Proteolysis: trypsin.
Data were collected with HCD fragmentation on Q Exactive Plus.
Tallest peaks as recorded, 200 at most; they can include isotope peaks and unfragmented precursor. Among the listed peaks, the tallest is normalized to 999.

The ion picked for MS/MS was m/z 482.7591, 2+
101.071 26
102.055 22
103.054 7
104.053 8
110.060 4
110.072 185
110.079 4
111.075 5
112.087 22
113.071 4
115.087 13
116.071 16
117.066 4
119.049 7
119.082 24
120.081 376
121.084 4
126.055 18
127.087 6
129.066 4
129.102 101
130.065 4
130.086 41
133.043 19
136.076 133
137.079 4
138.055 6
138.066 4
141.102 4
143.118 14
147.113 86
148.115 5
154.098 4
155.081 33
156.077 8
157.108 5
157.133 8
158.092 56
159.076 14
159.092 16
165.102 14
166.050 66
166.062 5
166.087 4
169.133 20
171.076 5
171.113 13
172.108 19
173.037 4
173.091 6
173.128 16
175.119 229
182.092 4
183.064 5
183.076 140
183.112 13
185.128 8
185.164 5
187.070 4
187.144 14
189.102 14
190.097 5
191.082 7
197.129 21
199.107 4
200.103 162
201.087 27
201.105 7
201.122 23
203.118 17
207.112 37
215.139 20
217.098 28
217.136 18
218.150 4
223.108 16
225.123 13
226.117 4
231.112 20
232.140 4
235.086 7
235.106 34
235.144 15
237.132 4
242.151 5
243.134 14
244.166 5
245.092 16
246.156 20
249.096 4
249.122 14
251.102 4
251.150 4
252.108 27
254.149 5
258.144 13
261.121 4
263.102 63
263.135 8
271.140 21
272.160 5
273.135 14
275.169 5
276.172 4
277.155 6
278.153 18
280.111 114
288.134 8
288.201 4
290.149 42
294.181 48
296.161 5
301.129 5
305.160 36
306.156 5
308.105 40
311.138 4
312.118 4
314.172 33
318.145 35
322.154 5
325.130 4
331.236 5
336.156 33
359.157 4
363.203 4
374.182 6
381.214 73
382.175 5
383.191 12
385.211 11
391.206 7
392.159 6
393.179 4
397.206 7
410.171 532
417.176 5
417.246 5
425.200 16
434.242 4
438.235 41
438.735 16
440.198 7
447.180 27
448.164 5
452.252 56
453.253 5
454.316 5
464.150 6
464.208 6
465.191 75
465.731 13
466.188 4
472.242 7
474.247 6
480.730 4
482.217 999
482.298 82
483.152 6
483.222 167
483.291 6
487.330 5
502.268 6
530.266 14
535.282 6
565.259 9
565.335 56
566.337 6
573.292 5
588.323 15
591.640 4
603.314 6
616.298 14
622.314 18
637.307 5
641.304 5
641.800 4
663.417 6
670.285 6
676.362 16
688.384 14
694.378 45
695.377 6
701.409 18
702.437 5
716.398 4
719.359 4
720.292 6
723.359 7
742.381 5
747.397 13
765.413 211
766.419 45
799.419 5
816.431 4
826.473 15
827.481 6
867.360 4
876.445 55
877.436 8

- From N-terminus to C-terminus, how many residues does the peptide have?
  Its length is 9 residues.

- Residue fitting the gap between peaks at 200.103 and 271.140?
  Measured gap 71.037 versus residue mass 71.037: a match to alanine (A).

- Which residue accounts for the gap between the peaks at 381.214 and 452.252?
  Taking the difference yields 71.038, in agreement with alanine (A), residue mass 71.037.

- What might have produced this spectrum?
  AQAELASFK, 0.99

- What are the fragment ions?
  imm(Q) (101.071) | imm(E) (102.055) | imm(F) (120.081) | imm(F) iso1 (121.084) | y1-H2O (129.102) | y1-NH3 (130.086) | y1 (147.113) | y1 iso1 (148.115) | a2 (172.108) | b2-H2O (182.092) | b2-NH3 (183.076) | b2 (200.103) | b2 iso1 (201.105) | internal LAS-H2O (254.149) | b3 (271.140) | internal LAS (272.160) | y2-H2O (276.172) | y2-NH3 (277.155) | y2 (294.181) | internal AEL-H2O (296.161) | internal AEL (314.172) | y3-H2O (363.203) | y3 (381.214) | b4-H2O (382.175) | internal AELA (385.211) | y4-H2O (434.242) | y8-H2O²⁺ (438.235) | y8-H2O²⁺ iso1 (438.735) | y4 (452.252) | y4 iso1 (453.253) | p-NH3²⁺ (474.247) | y5 (565.335) | y5 iso1 (566.337) | y6-H2O (676.362) | y6 (694.378) | y6 iso1 (695.377) | y7-H2O (747.397) | y7 (765.413) | y7 iso1 (766.419) | y8-NH3 (876.445)

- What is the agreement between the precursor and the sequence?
  The error is +1.1 ppm, given a calculated m/z of 482.7585.

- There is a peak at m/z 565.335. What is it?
  m/z 565.335 corresponds to y5, i.e. the last 5 residues (LASFK), charge 1+.

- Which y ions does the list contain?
  y1, y2, y3, y4, y5, y6 and y7.